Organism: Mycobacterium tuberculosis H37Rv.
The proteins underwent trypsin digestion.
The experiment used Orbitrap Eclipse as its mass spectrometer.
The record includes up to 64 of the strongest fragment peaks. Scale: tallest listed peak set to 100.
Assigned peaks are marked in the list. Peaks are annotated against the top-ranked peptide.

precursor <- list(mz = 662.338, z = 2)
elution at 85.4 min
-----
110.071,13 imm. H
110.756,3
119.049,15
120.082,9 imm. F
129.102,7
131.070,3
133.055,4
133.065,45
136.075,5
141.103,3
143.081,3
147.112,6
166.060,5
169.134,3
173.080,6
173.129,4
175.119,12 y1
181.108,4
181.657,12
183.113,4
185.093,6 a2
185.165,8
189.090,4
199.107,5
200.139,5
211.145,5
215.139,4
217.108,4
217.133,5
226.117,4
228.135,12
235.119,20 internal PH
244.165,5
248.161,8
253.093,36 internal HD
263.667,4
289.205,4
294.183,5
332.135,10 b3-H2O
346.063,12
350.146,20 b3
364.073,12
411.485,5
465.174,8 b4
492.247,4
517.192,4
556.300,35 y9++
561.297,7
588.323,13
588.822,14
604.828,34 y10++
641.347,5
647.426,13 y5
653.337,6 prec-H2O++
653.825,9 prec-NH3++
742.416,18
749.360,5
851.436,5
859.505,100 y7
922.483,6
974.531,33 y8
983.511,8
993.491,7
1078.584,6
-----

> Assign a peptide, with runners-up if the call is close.
DPHDPDFLVLR
Match confidence: very strong, 99%
Other possibilities: none in contention

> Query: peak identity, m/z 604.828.
m/z 604.828 represents y10++, namely the last 10 residues (PHDPDFLVLR), charge 2+.

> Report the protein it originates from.
ESX-3 secretion system protein EccC3 (eccC3, P9WNA9), residues 149 to 159.

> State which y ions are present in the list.
y1, y5, y7, y8, y9 and y10.